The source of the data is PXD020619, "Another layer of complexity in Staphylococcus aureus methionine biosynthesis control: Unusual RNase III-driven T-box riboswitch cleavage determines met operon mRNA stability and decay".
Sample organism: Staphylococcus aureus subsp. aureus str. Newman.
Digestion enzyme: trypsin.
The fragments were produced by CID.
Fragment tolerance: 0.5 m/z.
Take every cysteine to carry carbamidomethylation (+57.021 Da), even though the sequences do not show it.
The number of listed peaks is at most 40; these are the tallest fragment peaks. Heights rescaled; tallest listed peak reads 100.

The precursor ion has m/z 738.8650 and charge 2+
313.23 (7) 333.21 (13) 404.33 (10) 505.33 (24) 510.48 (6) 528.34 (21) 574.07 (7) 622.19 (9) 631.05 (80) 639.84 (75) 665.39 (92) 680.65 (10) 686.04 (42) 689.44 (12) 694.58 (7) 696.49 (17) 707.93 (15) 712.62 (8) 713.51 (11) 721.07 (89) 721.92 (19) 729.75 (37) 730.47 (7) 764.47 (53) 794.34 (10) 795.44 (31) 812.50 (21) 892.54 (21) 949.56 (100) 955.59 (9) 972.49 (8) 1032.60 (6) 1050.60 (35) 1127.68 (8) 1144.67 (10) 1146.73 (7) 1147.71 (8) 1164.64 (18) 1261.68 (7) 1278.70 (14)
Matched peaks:
y3: 333.21
y4: 404.33
y5: 505.33
y6: 665.39
y7: 764.47
y8: 892.54
y9: 949.56
y10: 1050.60
y11: 1164.64
y12: 1278.70
y12++: 639.84
y13++: 689.44
b3: 313.23
b5: 528.34
b7: 713.51
b8: 812.50
b9: 972.49
b11: 1144.67
y10-H2O: 1032.60
y11-H2O: 1146.73
y11-NH3: 1147.71
y11-H2O++: 574.07
y12-NH3: 1261.68
y12-H2O++: 631.05
y13-H2O++: 680.65
b5-H2O: 510.48
b7-NH3: 696.49
b8-NH3: 795.44
b9-NH3: 955.59
b11-NH3: 1127.68
parent-H2O++: 729.75
ID: VVNNTGQVCTAGTR, 0.99
Modifications: only the fixed ones; Molecular formula: C58H101N21O22S; Monoisotopic mass: 1475.7151 Da; Mass error: +0.3 ppm; Bonds covered: 11 of 13; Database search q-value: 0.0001; Protein match: Putative aldehyde dehydrogenase (SAV2122, Q99SD6); Protein positions: 271-284; Measured neutral mass: 1475.715 Da